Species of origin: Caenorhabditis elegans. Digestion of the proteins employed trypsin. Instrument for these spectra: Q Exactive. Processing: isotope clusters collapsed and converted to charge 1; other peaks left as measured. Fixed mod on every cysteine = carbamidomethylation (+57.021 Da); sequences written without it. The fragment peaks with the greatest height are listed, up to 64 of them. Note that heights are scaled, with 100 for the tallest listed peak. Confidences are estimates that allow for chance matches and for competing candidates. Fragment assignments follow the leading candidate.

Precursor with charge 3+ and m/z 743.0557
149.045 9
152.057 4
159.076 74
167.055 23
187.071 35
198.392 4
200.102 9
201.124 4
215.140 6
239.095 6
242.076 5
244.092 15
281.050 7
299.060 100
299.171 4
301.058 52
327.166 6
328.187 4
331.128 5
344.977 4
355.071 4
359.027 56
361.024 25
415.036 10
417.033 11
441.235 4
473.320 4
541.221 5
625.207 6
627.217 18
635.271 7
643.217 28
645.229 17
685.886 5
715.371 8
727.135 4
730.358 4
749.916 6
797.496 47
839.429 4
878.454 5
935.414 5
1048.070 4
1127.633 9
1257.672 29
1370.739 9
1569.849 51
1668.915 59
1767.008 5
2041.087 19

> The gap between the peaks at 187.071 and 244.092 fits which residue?
gap=57.021; residue=glycine (G); residue mass=57.021

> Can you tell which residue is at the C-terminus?
Lysine [K].

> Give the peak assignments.
- y4, 473.320
- y7 +PNL, 797.496
- y11, 1257.672
- y12 +I, 1370.739
- y12^2, 685.886
- y13^2 +Q, 749.916
- y14 +A, 1569.849
- y15 +V, 1668.915
- y19, 2041.087
- b2 +DA, 187.071
- b3 +G, 244.092
- b4 +S, 331.128
- y20-NH3^2, 1048.070
- b6-H2O, 541.221
- a2, 159.076
- int. AQ, 200.102
- int. VAQ, 299.171
- int. DLV, 328.187

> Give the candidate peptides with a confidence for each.
- DAGSDLVAQIMSNQPNLGLRK, 0.99

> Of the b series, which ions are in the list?
b2, b3 and b4.